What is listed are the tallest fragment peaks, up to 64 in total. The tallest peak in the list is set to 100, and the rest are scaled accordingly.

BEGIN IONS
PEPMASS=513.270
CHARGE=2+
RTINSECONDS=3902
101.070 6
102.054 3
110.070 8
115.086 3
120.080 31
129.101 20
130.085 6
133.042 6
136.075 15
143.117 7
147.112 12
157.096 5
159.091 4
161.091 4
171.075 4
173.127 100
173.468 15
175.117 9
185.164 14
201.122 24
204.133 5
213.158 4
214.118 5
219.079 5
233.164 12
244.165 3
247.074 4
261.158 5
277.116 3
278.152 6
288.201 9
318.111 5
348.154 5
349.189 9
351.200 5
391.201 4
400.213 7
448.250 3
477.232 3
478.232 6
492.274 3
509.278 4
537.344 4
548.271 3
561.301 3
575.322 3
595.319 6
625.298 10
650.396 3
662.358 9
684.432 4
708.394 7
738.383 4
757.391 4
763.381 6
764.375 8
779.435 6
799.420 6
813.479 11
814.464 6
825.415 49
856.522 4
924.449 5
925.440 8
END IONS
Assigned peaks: 147.112 is y1+ | 278.152 is y2+ | 349.189 is y3+ | 478.232 is y4+ | 625.298 is y5+ | 738.383 is y6+ | 825.415 is y7+ | 201.122 is b2+ | 129.101 is y1-H2O+ | 130.085 is y1-NH3+ | 173.127 is a2+ | 233.164 is int. LF-CO | 261.158 is int. LF | 277.116 is int. FE | 348.154 is int. FEA | 477.232 is int. SLFE | 102.054 is E immonium | 120.080 is F immonium
Sequence: TVSLFEAMK
Reliability: firm, 99%
Modified residues: none
Formula: C46H76N10O14S
Monoisotopic mass: 1024.5263 Da
Cleavages seen: 7 of 8
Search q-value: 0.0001
Precursor neutral mass: 1024.525 Da
Stretches of unproven order: T1-V2

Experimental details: The material is from Labeo rohita. Conditions of this sample: material: intestine tissue; treatment: vehicle (PBS injection); time: 48 hours post infection. Protein digestion was performed with trypsin. Spectra from Orbitrap Fusion, fragmentation method HCD.